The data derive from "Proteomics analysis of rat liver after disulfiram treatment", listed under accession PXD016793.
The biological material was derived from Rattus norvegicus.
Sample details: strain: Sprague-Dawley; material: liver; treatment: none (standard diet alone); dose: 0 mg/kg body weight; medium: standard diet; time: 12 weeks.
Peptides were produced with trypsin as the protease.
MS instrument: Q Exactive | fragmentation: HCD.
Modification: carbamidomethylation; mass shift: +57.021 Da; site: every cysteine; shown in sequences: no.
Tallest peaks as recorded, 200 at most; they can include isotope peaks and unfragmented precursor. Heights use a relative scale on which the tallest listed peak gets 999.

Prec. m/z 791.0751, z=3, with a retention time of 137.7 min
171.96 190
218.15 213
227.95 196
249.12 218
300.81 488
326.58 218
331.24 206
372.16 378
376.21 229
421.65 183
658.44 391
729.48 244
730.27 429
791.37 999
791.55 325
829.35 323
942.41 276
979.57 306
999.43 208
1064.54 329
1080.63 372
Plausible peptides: {"[-17.0265]-QLM[+15.9949]DNEVLMAFTSYATIILAK": 0.90}
Theoretical neutral mass: 2370.1851 Da
Matched intensity: 50%
Backbone bonds with an ion: 10 of 20
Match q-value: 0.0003
Precursor neutral mass: 2370.203 Da
Interpreted peaks:
- 218.15: y2
- 249.12: internal FT
- 331.24: y3
- 372.16: b3
- 658.44: y6
- 729.48: y7
- 730.27: b6
- 829.35: b7
- 942.41: b8
- 979.57: y9
- 1080.63: y10